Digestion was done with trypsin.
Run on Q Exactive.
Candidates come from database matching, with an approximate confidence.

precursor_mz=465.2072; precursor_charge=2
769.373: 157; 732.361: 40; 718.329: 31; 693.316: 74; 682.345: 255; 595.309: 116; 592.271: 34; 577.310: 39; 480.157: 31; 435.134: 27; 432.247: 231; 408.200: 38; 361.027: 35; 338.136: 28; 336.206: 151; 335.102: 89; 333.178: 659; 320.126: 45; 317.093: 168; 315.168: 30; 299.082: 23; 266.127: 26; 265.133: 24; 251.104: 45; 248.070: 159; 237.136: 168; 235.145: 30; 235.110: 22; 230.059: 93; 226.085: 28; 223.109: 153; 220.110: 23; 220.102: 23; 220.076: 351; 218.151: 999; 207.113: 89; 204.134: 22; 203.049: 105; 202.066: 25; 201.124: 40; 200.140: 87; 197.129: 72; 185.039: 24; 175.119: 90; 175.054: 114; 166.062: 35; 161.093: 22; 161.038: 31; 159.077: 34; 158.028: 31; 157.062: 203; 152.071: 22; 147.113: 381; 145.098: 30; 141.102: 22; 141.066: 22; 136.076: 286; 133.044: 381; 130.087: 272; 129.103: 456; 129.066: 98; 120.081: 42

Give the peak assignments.
129.103 y1-H2O, 130.087 y1-NH3, 133.044 a1, 136.076 imm Y, 147.113 y1, 200.140 y2-H2O, 201.124 y2-NH3, 218.151 y2, 220.076 a2, 223.109 SY-CO internal, 230.059 b2-H2O, 248.070 b2, 251.104 SY internal, 315.168 y3-H2O, 317.093 b3-H2O, 320.126 SSY-H2O internal, 333.178 y3, 335.102 b3, 338.136 SSY internal, 432.247 y4, 480.157 b4-H2O, 595.309 y5, 682.345 y6, 769.373 y7

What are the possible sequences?
C(+57.02)SSYVN(+0.98)AK
Confidence: very strong

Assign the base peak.
The peak at m/z 218.151 is assigned to y2, which represents the last 2 residues (AK), charge 1+.

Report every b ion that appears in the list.
b2 and b3.

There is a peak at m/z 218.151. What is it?
The ion at m/z 218.151 is y2, corresponding to the last 2 residues (AK), charge 1+.